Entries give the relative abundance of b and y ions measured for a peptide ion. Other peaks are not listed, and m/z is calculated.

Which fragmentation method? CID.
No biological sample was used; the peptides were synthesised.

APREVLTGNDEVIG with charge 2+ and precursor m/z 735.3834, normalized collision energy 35
[641.325, 100] (b12²⁺)
[697.867, 86] (b13²⁺)
[1281.643, 17] (b12)
[666.393, 13] (b6)
[591.791, 13] (b11²⁺)
[1182.575, 8] (b11)
[767.441, 7] (b7)
[553.309, 7] (b5)
[804.373, 6] (y8)
[917.457, 4] (y9)
[1053.532, 4] (b10)
[703.326, 4] (y7)
[527.270, 4] (b10²⁺)
[938.505, 3] (b9)
[699.865, 2] (y13²⁺)
[824.462, 2] (b8)
[325.198, 1] (b3)
[454.241, 1] (b4)
[288.192, 1] (y3)
[532.261, 1] (y5)
[1016.526, 1] (y10)
[1145.568, 1] (y11)
[417.234, 1] (y4)
[646.304, 1] (y6)
[384.224, 1] (b7²⁺)
[1301.670, 1] (y12)

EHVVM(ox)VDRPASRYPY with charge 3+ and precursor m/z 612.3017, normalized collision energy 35
[784.898, 100] (y13²⁺)
[735.364, 98] (y12²⁺)
[685.830, 35] (y11²⁺)
[505.264, 16] (y8²⁺)
[562.778, 14] (y9²⁺)
[853.420, 11] (y7)
[853.428, 11] (y14²⁺)
[267.109, 6] (b2)
[366.177, 5] (b3)
[427.214, 3] (y7²⁺)
[279.134, 2] (y2)
[826.376, 2] (b7)
[612.281, 2] (b5)
[612.312, 2] (y10²⁺)
[491.742, 1] (b8²⁺)
[827.412, 1] (b14²⁺)
[756.367, 1] (y6)
[442.197, 1] (y3)
[465.246, 1] (b4)
[540.269, 1] (b9²⁺)
[711.349, 1] (b6)
[697.354, 1] (b12²⁺)
[1009.521, 1] (y8)
[598.298, 1] (y4)
[413.692, 1] (b7²⁺)
[233.126, 1] (b4²⁺)
[778.886, 1] (b13²⁺)
[982.477, 1] (b8)
[182.081, 1] (y1)
[343.169, 1] (y5²⁺)
[356.178, 1] (b6²⁺)
[378.687, 1] (y6²⁺)
[619.303, 1] (b11²⁺)
[1150.567, 1] (b10)

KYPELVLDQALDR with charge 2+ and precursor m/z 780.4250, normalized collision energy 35
[1268.684, 100] (y11)
[716.378, 74] (y12²⁺)
[634.846, 57] (y11²⁺)
[830.437, 42] (y7)
[602.326, 33] (y5)
[929.505, 30] (y8)
[717.353, 26] (y6)
[958.524, 23] (b8)
[1042.589, 19] (y9)
[292.166, 11] (b2)
[730.413, 10] (b6)
[1385.731, 10] (b12)
[843.497, 9] (b7)
[1431.748, 9] (y12)
[1171.632, 5] (y10)
[631.345, 5] (b5)
[1270.704, 5] (b11)
[474.267, 5] (y4)
[518.261, 3] (b4)
[403.230, 3] (y3)
[290.146, 2] (y2)
[1086.583, 2] (b9)
[586.320, 2] (y10²⁺)
[1157.620, 2] (b10)
[389.218, 1] (b3)
[521.798, 1] (y9²⁺)
[693.369, 1] (b12²⁺)
[415.722, 1] (y7²⁺)
[465.256, 1] (y8²⁺)
[579.314, 1] (b10²⁺)
[422.252, 1] (b7²⁺)
[359.180, 1] (y6²⁺)

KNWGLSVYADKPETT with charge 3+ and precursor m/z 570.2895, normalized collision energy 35
[795.402, 100] (b14²⁺)
[785.430, 41] (b7)
[690.330, 37] (y6)
[761.368, 35] (y7)
[744.878, 35] (b13²⁺)
[462.719, 33] (y8²⁺)
[474.751, 31] (b8²⁺)
[631.830, 26] (b11²⁺)
[510.269, 25] (b9²⁺)
[924.431, 17] (y8)
[447.209, 12] (y4)
[686.362, 10] (b6)
[555.769, 9] (y10²⁺)
[599.330, 9] (b5)
[393.219, 7] (b7²⁺)
[948.494, 7] (b8)
[381.187, 6] (y7²⁺)
[512.253, 6] (y9²⁺)
[790.883, 4] (y14²⁺)
[429.224, 4] (b3)
[733.862, 3] (y13²⁺)
[221.113, 2] (y2)
[575.304, 2] (y5)
[350.156, 2] (y3)
[1134.558, 2] (b10)
[680.356, 1] (b12²⁺)
[486.246, 1] (b4)
[1019.531, 1] (b9)
[343.685, 1] (b6²⁺)
[345.669, 1] (y6²⁺)
[1023.499, 1] (y9)
[243.145, 1] (b2)
[215.116, 1] (b3²⁺)
[288.155, 1] (y5²⁺)
[300.169, 1] (b5²⁺)
[1110.531, 1] (y10)
[1262.653, 1] (b11)
[612.311, 1] (y11²⁺)

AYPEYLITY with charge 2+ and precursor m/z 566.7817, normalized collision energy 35
[737.350, 100] (b6)
[396.213, 50] (y3)
[850.435, 30] (b7)
[624.266, 24] (b5)
[283.129, 19] (y2)
[951.482, 18] (b8)
[509.297, 17] (y4)
[182.081, 8] (y1)
[898.456, 6] (y7)
[672.360, 5] (y5)
[461.203, 3] (b4)
[235.108, 2] (b2)
[332.160, 1] (b3)
[801.403, 1] (y6)

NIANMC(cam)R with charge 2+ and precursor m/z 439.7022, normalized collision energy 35
[651.270, 100] (y5)
[228.134, 30] (b2)
[580.233, 17] (y4)
[299.171, 7] (b3)
[382.681, 4] (y6²⁺)
[466.190, 4] (y3)
[335.150, 3] (y2)
[413.214, 3] (b4)
[175.119, 2] (y1)
[544.255, 1] (b5)
[704.285, 1] (b6)
[326.139, 1] (y5²⁺)
[764.354, 1] (y6)
[290.620, 1] (y4²⁺)

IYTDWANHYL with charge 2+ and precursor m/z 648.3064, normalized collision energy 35
[1019.458, 100] (y8)
[617.304, 34] (y5)
[582.759, 30] (b9²⁺)
[803.383, 28] (y6)
[277.155, 26] (b2)
[918.410, 22] (y7)
[546.267, 20] (y4)
[501.227, 15] (b8²⁺)
[679.309, 12] (b5)
[1001.448, 11] (b8)
[591.764, 11] (y9²⁺)
[493.229, 10] (b4)
[750.346, 10] (b6)
[432.224, 9] (y3)
[378.202, 8] (b3)
[1182.521, 6] (y9)
[510.233, 6] (y8²⁺)
[295.165, 6] (y2)
[1164.511, 4] (b9)
[864.389, 3] (b7)
[402.195, 1] (y6²⁺)
[459.709, 1] (y7²⁺)
[309.156, 1] (y5²⁺)

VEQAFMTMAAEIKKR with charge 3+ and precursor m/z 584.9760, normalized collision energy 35
[762.905, 100] (y13²⁺)
[698.876, 29] (y12²⁺)
[663.357, 20] (y11²⁺)
[827.426, 11] (y14²⁺)
[229.118, 7] (b2)
[524.303, 5] (y9²⁺)
[357.177, 4] (b3)
[428.214, 2] (b4)
[473.779, 1] (y8²⁺)
[575.282, 1] (b5)
[589.823, 1] (y10²⁺)
[744.473, 1] (y6)
[706.323, 1] (b6)
[544.393, 1] (y4)
[408.259, 1] (y7²⁺)
[815.510, 1] (y7)
[431.309, 1] (y3)
[673.436, 1] (y5)
[303.214, 1] (y2)
[372.740, 1] (y6²⁺)
[789.905, 1] (b14²⁺)
[946.550, 1] (y8)
[175.119, 1] (y1)
[216.158, 1] (y3²⁺)
[807.371, 1] (b7)
[272.700, 1] (y4²⁺)
[1047.598, 1] (y9)
[337.221, 1] (y5²⁺)
[725.857, 1] (b13²⁺)
[1178.638, 1] (y10)
[938.411, 1] (b8)
[1080.485, 1] (b10)
[1009.448, 1] (b9)
[1322.612, 1] (b12)
[1209.528, 1] (b11)

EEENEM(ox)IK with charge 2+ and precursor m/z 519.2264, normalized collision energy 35
[407.232, 100] (y3)
[650.318, 76] (y5)
[502.178, 65] (b4)
[536.275, 65] (y4)
[390.184, 42] (y6²⁺)
[779.360, 40] (y6)
[260.197, 34] (y2)
[454.705, 11] (y7²⁺)
[259.092, 8] (b2)
[147.113, 6] (y1)
[891.340, 6] (b7)
[388.135, 3] (b3)
[631.221, 3] (b5)
[778.256, 2] (b6)
[325.663, 2] (y5²⁺)
[908.403, 1] (y7)

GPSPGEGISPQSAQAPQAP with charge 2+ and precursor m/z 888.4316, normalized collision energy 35
[1364.644, 100] (b15)
[1081.527, 97] (y11)
[695.336, 88] (b8)
[994.495, 78] (y10)
[782.368, 67] (b9)
[1293.607, 61] (b14)
[412.219, 42] (y4)
[483.256, 33] (y5)
[1165.548, 30] (b13)
[1007.479, 21] (b11)
[1251.633, 14] (y13)
[611.315, 14] (y6)
[879.421, 14] (b10)
[1589.755, 13] (b17)
[769.384, 12] (y8)
[525.230, 11] (b6)
[682.352, 8] (y7)
[1094.511, 7] (b12)
[582.252, 5] (b7)
[1534.750, 5] (y16)
[1194.611, 2] (y12)
[1660.792, 2] (b18)
[315.166, 1] (y3)
[396.188, 1] (b5)
[1380.675, 1] (y14)
[339.166, 1] (b4)
[897.442, 1] (y9)

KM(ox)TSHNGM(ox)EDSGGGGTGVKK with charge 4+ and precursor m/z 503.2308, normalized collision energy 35
[424.235, 100] (y10²⁺)
[431.298, 93] (y4)
[627.940, 80] (y19³⁺)
[582.226, 68] (b10²⁺)
[648.298, 60] (y14²⁺)
[601.276, 48] (b5)
[646.388, 47] (y7)
[705.320, 46] (y15²⁺)
[380.719, 45] (y9²⁺)
[546.216, 40] (b17³⁺)
[546.270, 40] (y12²⁺)
[358.163, 40] (b6²⁺)
[474.519, 38] (b14³⁺)
[352.208, 38] (y8²⁺)
[323.698, 36] (y7²⁺)
[703.410, 36] (y8)
[589.367, 36] (y6)
[470.549, 34] (y15³⁺)
[739.785, 29] (b15²⁺)
[532.345, 29] (y5)
[654.253, 29] (b12²⁺)
[682.764, 29] (b13²⁺)
[301.142, 26] (b5²⁺)
[579.239, 24] (b18³⁺)
[460.192, 24] (b8²⁺)
[464.217, 23] (b4)
[625.742, 23] (b11²⁺)
[760.431, 21] (y9)
[619.788, 21] (y13²⁺)
[868.354, 19] (b18²⁺)
[432.535, 18] (y14³⁺)
[711.275, 18] (b14²⁺)
[524.713, 17] (b9²⁺)
[516.235, 16] (y16³⁺)
[295.187, 15] (y6²⁺)
[417.497, 14] (b11³⁺)
[266.676, 13] (y5²⁺)
[350.144, 12] (b9³⁺)
[275.208, 11] (y2)
[436.505, 11] (b12³⁺)
[386.674, 11] (b7²⁺)
[847.463, 10] (y10)
[545.246, 9] (y17³⁺)
[374.276, 9] (y3)
[818.820, 9] (b17²⁺)
[413.528, 9] (y13³⁺)
[388.487, 8] (b10³⁺)
[527.209, 8] (b16³⁺)
[455.512, 7] (b13³⁺)
[216.134, 7] (y7³⁺)
[216.152, 7] (y4²⁺)
[790.309, 6] (b16²⁺)
[147.113, 5] (y1)
[276.138, 5] (b2)
[715.319, 5] (b6)
[867.889, 3] (y18²⁺)
[817.365, 3] (y17²⁺)
[258.118, 3] (b7³⁺)
[377.185, 3] (b3)
[364.516, 2] (y12³⁺)
[772.341, 2] (b7)
[254.149, 2] (y9³⁺)
[962.490, 2] (y11)
[321.502, 1] (y11³⁺)
[283.159, 1] (y10³⁺)
[1091.533, 1] (y12)
[197.127, 1] (y6³⁺)
[235.141, 1] (y8³⁺)
[239.111, 1] (b6³⁺)
[919.376, 1] (b8)
[1163.446, 1] (b10)
[189.096, 1] (b3²⁺)
[201.097, 1] (b5³⁺)
[178.120, 1] (y5³⁺)
[941.407, 1] (y19²⁺)
[1048.419, 1] (b9)

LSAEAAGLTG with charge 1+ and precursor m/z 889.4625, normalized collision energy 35
[713.383, 100] (b8)
[814.430, 76] (b9)
[600.299, 32] (b7)
[543.277, 14] (b6)
[489.267, 5] (y6)
[689.346, 3] (y8)
[472.240, 3] (b5)
[418.230, 2] (y5)
[618.309, 2] (y7)
[272.160, 1] (b3)
[401.203, 1] (b4)
[776.378, 1] (y9)
[347.193, 1] (y4)
[290.171, 1] (y3)